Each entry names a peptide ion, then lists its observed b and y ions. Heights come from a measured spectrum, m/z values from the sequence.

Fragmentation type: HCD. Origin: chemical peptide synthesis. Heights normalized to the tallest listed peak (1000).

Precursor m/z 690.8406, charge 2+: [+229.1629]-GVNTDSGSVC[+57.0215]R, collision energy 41
175.119 Th, 590 <y1>
287.192 Th, 350 <b1>
335.150 Th, 70 <y2>
386.260 Th, 240 <b2>
500.303 Th, 210 <b3>
578.271 Th, 100 <y5>
601.351 Th, 100 <b4>
665.304 Th, 1000 <y6>
716.378 Th, 430 <b5>
803.410 Th, 90 <b6>
860.431 Th, 130 <b7>
881.378 Th, 70 <y8>
947.463 Th, 350 <b8>
995.421 Th, 130 <y9>

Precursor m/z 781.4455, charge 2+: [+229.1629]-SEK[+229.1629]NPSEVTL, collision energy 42
132.102 Th, 60 <y1>
233.150 Th, 190 <y2>
317.202 Th, 150 <b1>
446.245 Th, 200 <b2>
507.803 Th, 150 <b5^2>
551.319 Th, 560 <b6^2>
615.840 Th, 1000 <b7^2>
665.374 Th, 120 <b8^2>
715.898 Th, 30 <b9^2>
803.503 Th, 40 <b3>
917.546 Th, 120 <b4>
1101.630 Th, 20 <b6>
1230.673 Th, 50 <b7>

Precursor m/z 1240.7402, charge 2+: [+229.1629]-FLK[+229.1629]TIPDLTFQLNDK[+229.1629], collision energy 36
376.276 Th, 1000 <y1>
377.239 Th, 220 <b1>
490.323 Th, 150 <b2>
491.303 Th, 150 <y2>
605.346 Th, 300 <y3>
637.400 Th, 90 <b7^2>
718.430 Th, 240 <y4>
744.466 Th, 90 <b9^2>
846.488 Th, 130 <y5>
847.581 Th, 510 <b3>
882.029 Th, 60 <b11^2>
948.628 Th, 790 <b4>
993.557 Th, 110 <y6>
996.083 Th, 60 <y13^2>
1052.625 Th, 140 <y14^2>
1053.106 Th, 60 <b14^2>
1061.712 Th, 590 <b5>
1094.604 Th, 140 <y7>
1207.688 Th, 390 <y8>
1273.792 Th, 440 <b7>
1419.768 Th, 660 <y10>
1532.852 Th, 90 <y11>
1633.900 Th, 80 <y12>

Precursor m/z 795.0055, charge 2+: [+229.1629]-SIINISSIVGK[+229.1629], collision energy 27
317.202 Th, 273 <b1>
376.276 Th, 273 <y1>
430.286 Th, 545 <b2>
433.297 Th, 636 <y2>
532.366 Th, 545 <y3>
543.370 Th, 545 <b3>
645.450 Th, 182 <y4>
657.413 Th, 364 <b4>
732.482 Th, 273 <y5>
770.497 Th, 727 <b5>
819.514 Th, 1000 <y6>
857.529 Th, 182 <b6>
932.598 Th, 182 <y7>
944.561 Th, 182 <b7>
1046.641 Th, 545 <y8>
1057.646 Th, 273 <b8>
1156.714 Th, 364 <b9>
1159.725 Th, 364 <y9>
1213.735 Th, 91 <b10>
1272.809 Th, 91 <y10>

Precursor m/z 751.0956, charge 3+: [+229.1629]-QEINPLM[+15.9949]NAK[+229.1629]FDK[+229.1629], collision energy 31
358.229 Th, 400 <b1>
376.276 Th, 1000 <y1>
487.271 Th, 600 <b2>
533.837 Th, 400 <y5^2>
590.858 Th, 200 <y6^2>
600.355 Th, 400 <b3>
638.371 Th, 400 <y3>
714.398 Th, 800 <b4>
769.444 Th, 400 <y9^2>
826.466 Th, 200 <y10^2>
938.506 Th, 400 <b12^2>
947.529 Th, 200 <y12^2>

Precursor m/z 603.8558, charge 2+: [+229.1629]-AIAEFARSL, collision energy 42
132.102 Th, 90 <y1>
219.134 Th, 170 <y2>
301.207 Th, 620 <b1>
375.235 Th, 80 <y3>
414.291 Th, 400 <b2>
446.272 Th, 70 <y4>
485.328 Th, 380 <b3>
494.793 Th, 190 <b7^2>
538.309 Th, 50 <b8^2>
593.341 Th, 260 <y5>
614.371 Th, 1000 <b4>
722.383 Th, 60 <y6>
761.440 Th, 350 <b5>
793.420 Th, 220 <y7>
832.477 Th, 130 <b6>
906.504 Th, 150 <y8>

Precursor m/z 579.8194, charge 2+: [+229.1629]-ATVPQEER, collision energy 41
175.119 Th, 770 <y1>
301.207 Th, 280 <b1>
304.162 Th, 650 <y2>
402.255 Th, 780 <b2>
433.204 Th, 30 <y3>
501.323 Th, 1000 <b3>
658.315 Th, 320 <y5>
726.435 Th, 170 <b5>
757.384 Th, 80 <y6>
855.477 Th, 90 <b6>
858.432 Th, 150 <y7>
984.520 Th, 120 <b7>

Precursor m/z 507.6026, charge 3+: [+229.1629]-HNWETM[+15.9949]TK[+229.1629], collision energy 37
184.118 Th, 20 <b1^2>
241.140 Th, 260 <b2^2>
312.683 Th, 30 <y3^2>
334.179 Th, 400 <b3^2>
363.207 Th, 30 <y4^2>
367.229 Th, 470 <b1>
376.276 Th, 590 <y1>
398.701 Th, 250 <b4^2>
449.224 Th, 80 <b5^2>
477.323 Th, 980 <y2>
481.272 Th, 1000 <b2>
624.359 Th, 200 <y3>
667.351 Th, 390 <b3>
725.406 Th, 220 <y4>
796.394 Th, 250 <b4>
854.449 Th, 60 <y5>
897.442 Th, 60 <b5>

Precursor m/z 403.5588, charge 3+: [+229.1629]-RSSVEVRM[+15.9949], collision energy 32
166.053 Th, 100 <y1>
193.639 Th, 130 <b1^2>
237.155 Th, 70 <b2^2>
280.671 Th, 90 <b3^2>
322.154 Th, 20 <y2>
330.206 Th, 80 <b4^2>
386.271 Th, 20 <b1>
394.727 Th, 1000 <b5^2>
421.223 Th, 70 <y3>
444.261 Th, 310 <b6^2>
522.312 Th, 70 <b7^2>
550.265 Th, 170 <y4>
649.334 Th, 30 <y5>
659.404 Th, 20 <b4>
736.366 Th, 10 <y6>
788.446 Th, 130 <b5>
887.515 Th, 30 <b6>

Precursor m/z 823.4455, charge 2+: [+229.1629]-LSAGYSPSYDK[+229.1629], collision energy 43
343.254 Th, 550 <b1>
376.276 Th, 1000 <y1>
430.286 Th, 510 <b2>
491.303 Th, 180 <y2>
501.323 Th, 260 <b3>
558.345 Th, 500 <b4>
654.366 Th, 120 <y3>
721.408 Th, 300 <b5>
741.398 Th, 60 <y4>
808.440 Th, 220 <b6>
838.451 Th, 350 <y5>
925.483 Th, 110 <y6>
992.525 Th, 20 <b8>
1088.546 Th, 30 <y7>
1145.568 Th, 40 <y8>
1216.605 Th, 30 <y9>
1270.615 Th, 50 <b10>
1303.637 Th, 50 <y10>

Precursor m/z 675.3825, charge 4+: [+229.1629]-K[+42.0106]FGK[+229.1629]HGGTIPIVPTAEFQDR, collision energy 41
175.119 Th, 880 <y1>
290.146 Th, 120 <y2>
366.899 Th, 250 <b5^3>
385.906 Th, 220 <b6^3>
400.276 Th, 290 <b1>
404.913 Th, 470 <b7^3>
418.204 Th, 100 <y3>
438.596 Th, 550 <b8^3>
476.291 Th, 110 <b9^3>
481.315 Th, 320 <b4^2>
482.230 Th, 130 <y8^2>
547.344 Th, 80 <b2>
549.845 Th, 320 <b5^2>
565.273 Th, 430 <y4>
578.356 Th, 170 <b6^2>
579.359 Th, 50 <b12^3>
604.366 Th, 40 <b3>
606.866 Th, 360 <b7^2>
657.390 Th, 1000 <b8^2>
694.315 Th, 190 <y5>
713.932 Th, 540 <b9^2>
762.459 Th, 70 <b10^2>
765.353 Th, 470 <y6>
819.001 Th, 90 <b11^2>
866.400 Th, 400 <y7>
961.624 Th, 30 <b4>
963.453 Th, 900 <y8>
1062.521 Th, 40 <y9>

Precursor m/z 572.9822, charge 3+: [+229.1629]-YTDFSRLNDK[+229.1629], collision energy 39
376.276 Th, 567 <y1>
393.234 Th, 133 <b1>
437.769 Th, 33 <y5^2>
491.303 Th, 200 <y2>
494.281 Th, 67 <b2>
500.258 Th, 133 <b6^2>
554.819 Th, 1000 <y7^2>
605.346 Th, 333 <y3>
609.308 Th, 900 <b3>
612.333 Th, 67 <y8^2>
613.822 Th, 67 <b8^2>
662.857 Th, 133 <y9^2>
671.335 Th, 400 <b9^2>
718.430 Th, 200 <y4>
756.377 Th, 200 <b4>
843.409 Th, 67 <b5>

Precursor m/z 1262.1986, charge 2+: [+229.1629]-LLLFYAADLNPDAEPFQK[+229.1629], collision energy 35
343.254 Th, 350 <b1>
376.276 Th, 220 <y1>
456.338 Th, 510 <b2>
504.334 Th, 160 <y2>
569.422 Th, 580 <b3>
651.403 Th, 30 <y3>
716.491 Th, 500 <b4>
748.456 Th, 1000 <y4>
877.498 Th, 110 <y5>
879.554 Th, 330 <b5>
948.535 Th, 300 <y6>
950.591 Th, 290 <b6>
1021.628 Th, 150 <b7>
1063.562 Th, 30 <y7>
1136.655 Th, 390 <b8>
1160.615 Th, 420 <y8>
1249.739 Th, 140 <b9>
1274.658 Th, 110 <y9>
1363.782 Th, 190 <b10>
1387.742 Th, 90 <y10>
1460.835 Th, 10 <b11>
1502.769 Th, 60 <y11>
1573.806 Th, 70 <y12>
1575.862 Th, 50 <b12>
1644.843 Th, 60 <y13>
1646.899 Th, 30 <b13>
1775.942 Th, 40 <b14>
1807.906 Th, 40 <y14>
1954.975 Th, 30 <y15>